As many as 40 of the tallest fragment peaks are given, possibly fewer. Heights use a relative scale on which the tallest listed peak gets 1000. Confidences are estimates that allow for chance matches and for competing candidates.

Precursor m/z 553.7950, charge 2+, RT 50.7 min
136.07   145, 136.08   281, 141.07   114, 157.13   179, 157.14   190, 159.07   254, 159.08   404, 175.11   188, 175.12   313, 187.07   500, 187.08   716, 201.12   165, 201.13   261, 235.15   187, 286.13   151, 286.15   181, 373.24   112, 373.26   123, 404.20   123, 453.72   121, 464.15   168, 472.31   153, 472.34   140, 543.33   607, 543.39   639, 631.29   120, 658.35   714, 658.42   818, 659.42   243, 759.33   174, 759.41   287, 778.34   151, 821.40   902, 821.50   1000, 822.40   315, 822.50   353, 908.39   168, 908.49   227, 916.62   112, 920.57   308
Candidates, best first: {"GEVYDAVVVR": "99%"}
Calculated monoisotopic mass: 1105.5768 Da
Error: -1.2 ppm
Marked peaks: imm Y (136.08), y1-H2O (157.14), a2 (159.08), y1 (175.12), b2 (187.08), b3 (286.15), y3 (373.26), y4 (472.31), y5 (543.39), y6 (658.42), y6 isotope (659.42), y7 (821.50), y7 isotope (822.40), y8 (920.57)

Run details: Digestion: trypsin. These spectra were measured on Orbitrap Fusion Lumos. MS2 resolution: low (0.5 m/z tolerance).